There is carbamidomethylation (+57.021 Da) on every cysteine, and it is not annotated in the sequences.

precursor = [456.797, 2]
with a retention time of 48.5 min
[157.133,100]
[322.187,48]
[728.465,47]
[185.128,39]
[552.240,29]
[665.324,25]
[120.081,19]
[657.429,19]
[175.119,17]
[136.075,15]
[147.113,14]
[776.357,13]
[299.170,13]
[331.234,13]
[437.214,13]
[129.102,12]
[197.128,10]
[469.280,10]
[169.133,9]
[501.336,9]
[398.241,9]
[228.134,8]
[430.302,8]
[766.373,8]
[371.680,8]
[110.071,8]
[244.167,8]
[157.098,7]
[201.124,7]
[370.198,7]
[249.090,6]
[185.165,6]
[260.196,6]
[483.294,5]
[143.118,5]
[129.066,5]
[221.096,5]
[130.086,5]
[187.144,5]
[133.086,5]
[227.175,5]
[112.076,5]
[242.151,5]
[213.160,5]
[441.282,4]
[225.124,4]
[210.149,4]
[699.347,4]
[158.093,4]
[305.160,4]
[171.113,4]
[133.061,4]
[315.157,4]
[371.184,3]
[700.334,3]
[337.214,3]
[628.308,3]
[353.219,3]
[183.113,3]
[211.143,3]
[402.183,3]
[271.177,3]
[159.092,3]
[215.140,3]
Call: AIAGVAVALK
Confidence in the match: almost certain
Other contenders: nothing close
Molecular formula: C42H77N11O11; Calculated mass: 911.5804 Da; Share of listed intensity explained: 44%; Bond coverage: 7 of 9; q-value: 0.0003; Source protein: Serine hydroxymethyltransferase, cytosolic (SHMT1, P34896); Position in protein: 308-317
Peak annotations: 157.133 a2+, 728.465 y8+, 185.128 b2+, 657.429 y7+, 147.113 y1+, 299.170 int. AGVA, 331.234 y3+, 129.102 y1-H2O+, 501.336 y5+, 228.134 int. AGV, 430.302 y4+, 260.196 y2+, 483.294 b6+, 130.086 y1-NH3+, 242.151 int. IAG

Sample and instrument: organism=Homo sapiens. Sample conditions: material: laser-microdissected kidney biopsy tissue (FFPE); clinical group: idiopathic nephrotic syndrome. Digest: trypsin. Note that the data were acquired on Orbitrap Exploris 480 with HCD fragmentation.